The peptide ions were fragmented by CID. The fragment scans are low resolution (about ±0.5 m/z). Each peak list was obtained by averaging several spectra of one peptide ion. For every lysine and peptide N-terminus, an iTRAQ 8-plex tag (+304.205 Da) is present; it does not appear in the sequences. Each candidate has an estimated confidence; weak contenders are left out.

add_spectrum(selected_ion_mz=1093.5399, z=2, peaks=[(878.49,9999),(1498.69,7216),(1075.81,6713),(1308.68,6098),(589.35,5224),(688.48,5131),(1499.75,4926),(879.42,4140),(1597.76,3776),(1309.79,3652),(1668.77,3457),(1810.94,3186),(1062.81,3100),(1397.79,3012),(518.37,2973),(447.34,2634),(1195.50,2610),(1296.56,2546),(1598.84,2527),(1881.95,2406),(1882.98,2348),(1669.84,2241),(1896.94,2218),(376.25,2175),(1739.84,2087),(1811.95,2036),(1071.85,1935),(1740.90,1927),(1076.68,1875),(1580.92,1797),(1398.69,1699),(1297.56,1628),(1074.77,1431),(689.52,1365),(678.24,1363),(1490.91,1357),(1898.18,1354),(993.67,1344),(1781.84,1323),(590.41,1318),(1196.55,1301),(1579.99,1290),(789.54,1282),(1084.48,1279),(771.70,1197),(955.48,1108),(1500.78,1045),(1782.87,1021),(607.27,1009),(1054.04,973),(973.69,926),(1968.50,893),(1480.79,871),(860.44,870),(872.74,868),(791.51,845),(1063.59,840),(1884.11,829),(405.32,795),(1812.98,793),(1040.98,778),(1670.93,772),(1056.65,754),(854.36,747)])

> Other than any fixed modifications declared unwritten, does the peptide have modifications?
None.

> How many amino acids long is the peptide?
19 amino acid residues.

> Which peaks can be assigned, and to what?
y(3) +DDR at 405.32 | y(5) +SD at 607.27 | y(6) +A at 678.24 | y(7) +L at 791.51 | y(8) +S at 878.49 | y(11) +TTD at 1195.50 | y(12) +T at 1296.56 | y(13) +T at 1397.79 | y(14) +T at 1498.69 | y(15) +V at 1597.76 | y(16) +A at 1668.77 | y(17) +A at 1739.84 | y(18) +A at 1810.94 | b(1) +A at 376.25 | b(2) +A at 447.34 | b(3) +A at 518.37 | b(4) +A at 589.35 | b(5) +V at 688.48 | b(6) +T at 789.54 | b(11) at 1308.68 | b(14) +SLA at 1579.99 | b(16) +SD at 1781.84 | b(17) +D at 1896.94 | y(8)-H2O at 860.44 | b(8)-H2O at 973.69 | b(13)-H2O at 1490.91 | precursor-H2O^2 at 1084.48 | b(4) isotope at 590.41 | b(5) isotope at 689.52 | y(8) isotope at 879.42 | y(11) isotope at 1196.55 | y(12) isotope at 1297.56 | b(11) isotope at 1309.79 | y(13) isotope at 1398.69 | y(14) isotope at 1499.75 | y(15) isotope at 1598.84 | y(16) isotope at 1669.84 | y(17) isotope at 1740.90 | b(16) isotope at 1782.87 | y(18) isotope at 1811.95

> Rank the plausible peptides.
1. AAAAVTTTTTDSLASDDDR (0.99)